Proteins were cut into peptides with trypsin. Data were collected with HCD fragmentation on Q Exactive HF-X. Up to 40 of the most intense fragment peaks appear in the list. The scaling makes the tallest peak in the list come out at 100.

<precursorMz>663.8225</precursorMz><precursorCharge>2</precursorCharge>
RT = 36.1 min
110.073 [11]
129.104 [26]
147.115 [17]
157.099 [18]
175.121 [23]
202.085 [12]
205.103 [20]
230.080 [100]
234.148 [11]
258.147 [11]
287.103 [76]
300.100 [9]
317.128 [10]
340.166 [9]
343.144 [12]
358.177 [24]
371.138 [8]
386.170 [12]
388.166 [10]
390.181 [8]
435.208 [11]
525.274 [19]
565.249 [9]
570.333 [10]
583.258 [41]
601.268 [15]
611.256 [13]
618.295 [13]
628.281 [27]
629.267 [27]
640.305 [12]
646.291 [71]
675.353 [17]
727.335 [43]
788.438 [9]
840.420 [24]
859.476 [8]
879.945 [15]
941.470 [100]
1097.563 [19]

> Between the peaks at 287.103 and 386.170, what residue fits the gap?
Between the peaks lies a gap of 99.067, matching valine (V), for which the residue mass is 99.068.

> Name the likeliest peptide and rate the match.
* NDGVTLSDYQSK (0.99)

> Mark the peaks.
147.115 y1 | 234.148 y2 | 525.274 y4 | 640.305 y5 | 727.335 y6 | 840.420 y7 | 941.470 y8 | 1097.563 y10 | 230.080 b2 | 287.103 b3 | 386.170 b4 | 129.104 y1-H2O | 202.085 a2 | 358.177 a4 | 157.099 internal GV | 258.147 internal GVT

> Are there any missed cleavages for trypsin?
There are none.

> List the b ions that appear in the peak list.
b2, b3 and b4.